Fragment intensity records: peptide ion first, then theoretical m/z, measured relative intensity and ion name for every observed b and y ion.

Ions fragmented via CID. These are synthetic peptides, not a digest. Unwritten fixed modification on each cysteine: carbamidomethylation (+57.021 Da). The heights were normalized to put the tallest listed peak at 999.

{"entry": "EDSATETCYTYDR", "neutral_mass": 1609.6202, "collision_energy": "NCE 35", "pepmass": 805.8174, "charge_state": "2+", "Mz": [290.146,332.109,403.146,453.209,504.194,554.257,604.748,633.236,640.267,683.783,717.320,734.284,741.296,877.351,894.315,978.399,1057.378,1107.441,1158.426,1208.489,1279.526,1321.489,1366.558,1436.516], "ab": [60,30,30,250,40,450,80,100,30,120,390,80,70,609,70,999,80,509,80,420,70,30,40,30], "assignment": ["y2","b3","b4","y3","b5","y4","y9^2+","b6","y10^2+","y11^2+","y5","b7","y12^2+","y6","b8","y7","b9","y8","b10","y9","y10","b11","y11","b12"]}

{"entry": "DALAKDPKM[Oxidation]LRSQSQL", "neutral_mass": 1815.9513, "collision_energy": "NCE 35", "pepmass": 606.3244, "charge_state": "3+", "Mz": [187.071,260.160,300.155,347.193,371.193,475.251,489.755,499.287,550.294,553.803,562.283,614.314,628.345,659.843,718.384,723.890,735.890,759.409,779.406,815.951,831.468,839.462,843.436,978.504], "ab": [20,10,90,30,90,10,10,110,40,100,160,999,10,10,40,60,60,150,50,80,70,10,210,160], "assignment": ["b2","y2","b3","y3","b4","y4","y8^2+","b5","b10^2+","y9^2+","y5","b6","b11^2+","y11^2+","y6","y12^2+","b13^2+","y13^2+","b14^2+","y14^2+","y7","b8","b15^2+","y8"]}

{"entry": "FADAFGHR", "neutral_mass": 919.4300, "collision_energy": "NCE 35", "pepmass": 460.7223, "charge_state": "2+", "Mz": [175.119,219.113,258.638,294.156,312.178,334.140,351.670,369.199,387.188,405.177,516.268,552.245,587.305,609.267,702.332,746.326,773.369], "ab": [70,290,50,80,110,420,539,579,320,160,659,90,420,20,999,80,120], "assignment": ["y1","b2","y4^2+","y5^2+","y2","b3","y6^2+","y3","y7^2+","b4","y4","b5","y5","b6","y6","b7","y7"]}

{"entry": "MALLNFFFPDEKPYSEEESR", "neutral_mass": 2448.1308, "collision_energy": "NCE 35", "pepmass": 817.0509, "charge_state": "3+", "Mz": [262.151,316.169,429.253,498.717,520.236,543.296,562.765,627.286,684.799,690.364,727.363,733.326,736.311,775.889,806.860,837.433,880.394,899.374,953.928,984.501,996.427,1010.950,1067.492,1094.501,1124.522,1159.552,1196.581,1253.564,1325.623,1453.718], "ab": [10,100,40,70,10,30,50,130,30,70,120,569,40,20,350,40,719,20,450,80,240,999,480,20,320,150,20,20,30,10], "assignment": ["y2","b3","b4","y8^2+","y4","b5","y9^2+","y10^2+","y11^2+","b6","b12^2+","y12^2+","y6","b13^2+","y13^2+","b7","y14^2+","y7","y15^2+","b8","y8","y16^2+","y17^2+","b18^2+","y9","y19^2+","b10","y10","b11","b12"]}

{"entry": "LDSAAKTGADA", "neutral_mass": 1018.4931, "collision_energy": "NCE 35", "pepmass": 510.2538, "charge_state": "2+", "Mz": [205.082,229.118,316.150,387.187,396.198,408.217,434.188,453.712,458.225,465.730,562.283,586.320,633.320,687.367,704.357,744.389,791.389,815.426,906.416,930.453], "ab": [63,222,79,380,127,32,127,79,143,999,301,79,539,32,127,48,634,143,63,16], "assignment": ["y2","b2","b3","b4","y9^2+","b9^2+","y5","y10^2+","b5","b10^2+","y6","b6","y7","b7","y8","b8","y9","b9","y10","b10"]}

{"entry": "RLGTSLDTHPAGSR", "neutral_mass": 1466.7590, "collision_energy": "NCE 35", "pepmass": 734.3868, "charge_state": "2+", "Mz": [487.262,491.259,575.304,603.815,624.321,628.378,647.331,656.336,725.369,743.405,840.396,844.452,953.480,981.511,1040.512,1198.581,1293.655,1311.665], "ab": [70,20,20,20,30,20,30,20,999,440,20,30,30,110,10,20,20,50], "assignment": ["y5","b9^2+","b11^2+","b12^2+","y6","b6","b13^2+","y13^2+","y7","b7","y8","b8","y9","b9","y10","y12","b13","y13"]}

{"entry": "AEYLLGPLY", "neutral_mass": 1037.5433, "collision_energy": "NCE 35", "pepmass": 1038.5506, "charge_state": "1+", "Mz": [295.165,364.150,392.218,449.239,477.234,562.324,590.318,647.340,675.408,744.393,838.471,857.477], "ab": [10,40,260,390,110,619,330,529,180,170,270,999], "assignment": ["y2","b3","y3","y4","b4","y5","b5","b6","y6","b7","y7","b8"]}

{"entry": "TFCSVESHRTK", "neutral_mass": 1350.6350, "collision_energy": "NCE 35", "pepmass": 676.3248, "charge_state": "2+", "Mz": [248.160,249.123,404.262,409.154,428.735,472.251,474.698,496.186,541.320,552.748,595.254,603.272,625.801,628.353,724.297,757.395,856.464,943.496,948.388,1103.526,1104.489,1205.537], "ab": [67,89,178,67,44,44,44,44,178,999,67,444,111,688,44,511,200,355,133,244,355,22], "assignment": ["y2","b2","y3","b3","y7^2+","y8^2+","b8^2+","b4","y4","b9^2+","b5","b10^2+","y10^2+","y5","b6","y6","y7","y8","b8","y9","b9","b10"]}

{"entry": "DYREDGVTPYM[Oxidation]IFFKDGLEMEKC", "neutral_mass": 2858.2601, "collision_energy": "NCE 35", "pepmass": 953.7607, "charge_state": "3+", "Mz": [307.143,405.180,418.183,435.199,436.186,517.233,555.252,564.241,567.227,598.765,628.786,672.282,679.268,696.269,702.320,728.824,736.290,758.862,802.359,809.353,832.380,835.358,866.375,875.893,913.912,936.406,939.940,981.402,997.454,1012.962,1025.964,1033.458,1062.496,1082.506,1091.007,1109.497,1147.028,1148.520,1196.522,1212.548,1213.042,1256.565,1277.069,1341.117,1343.557,1403.633,1456.641,1516.717,1603.710,1750.778], "ab": [77,26,26,51,51,26,51,179,102,77,51,77,384,102,128,128,51,102,102,102,77,384,487,102,205,999,179,256,487,77,77,102,51,102,154,231,231,128,179,102,205,205,102,77,128,128,128,51,102,51], "assignment": ["y2","y6^2+","b7^2+","b3","y3","b9^2+","y9^2+","b4","y4","b10^2+","y10^2+","b11^2+","b5","y5","y11^2+","b12^2+","b6","y12^2+","b13^2+","y6","y13^2+","b7","y7","b14^2+","y14^2+","b8","b15^2+","y8","b16^2+","y16^2+","b17^2+","b9","y17^2+","b18^2+","y18^2+","y9","b19^2+","y19^2+","b10","b20^2+","y20^2+","y10","b21^2+","b22^2+","b11","y11","b12","y12","b13","b14"]}

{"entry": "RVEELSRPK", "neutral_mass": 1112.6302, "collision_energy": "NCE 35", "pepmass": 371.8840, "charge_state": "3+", "Mz": [147.113,200.637,244.166,256.177,257.635,300.695,314.177,357.693,365.216,385.219,400.267,429.738,435.743,479.272,484.270,487.299,514.262,600.383,627.346,729.425], "ab": [40,20,210,120,60,460,60,240,839,290,180,60,260,20,190,959,999,110,70,10], "assignment": ["y1","y3^2+","y2","b2","b4^2+","y5^2+","b5^2+","b6^2+","y6^2+","b3","y3","y7^2+","b7^2+","y8^2+","b8^2+","y4","b4","y5","b5","y6"]}

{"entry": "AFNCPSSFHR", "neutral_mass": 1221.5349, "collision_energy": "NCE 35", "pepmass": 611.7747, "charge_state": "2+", "Mz": [175.119,219.113,312.178,317.159,333.156,365.685,445.701,459.246,493.186,502.722,524.719,546.278,576.256,590.239,633.310,677.271,730.363,764.303,890.394,911.372,1004.437,1048.431], "ab": [20,40,90,10,80,30,60,150,170,460,20,150,160,120,60,40,999,40,240,30,140,120], "assignment": ["y1","b2","y2","y5^2+","b3","y6^2+","y7^2+","y3","b4","y8^2+","b9^2+","y4","y9^2+","b5","y5","b6","y6","b7","y7","b8","y8","b9"]}

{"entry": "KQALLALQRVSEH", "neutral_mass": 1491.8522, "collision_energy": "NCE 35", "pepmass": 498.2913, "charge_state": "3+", "Mz": [156.077,257.161,285.119,313.205,314.164,328.198,369.747,372.151,378.193,433.777,434.735,441.282,470.254,471.220,511.827,526.796,554.366,561.361,583.338,604.877,618.857,625.403,627.321,669.399,682.886,738.487,755.379,866.546,868.464,939.501,1052.585], "ab": [180,30,30,40,20,10,10,60,10,30,50,30,120,70,40,170,30,50,220,80,689,50,50,699,999,40,70,10,50,50,30], "assignment": ["y1","b2","y2","b6^2+","y5^2+","b3","b7^2+","y3","y6^2+","b8^2+","y7^2+","b4","y8^2+","y4","b9^2+","y9^2+","b5","b10^2+","y10^2+","b11^2+","y11^2+","b6","y5","b12^2+","y12^2+","b7","y6","b8","y7","y8","y9"]}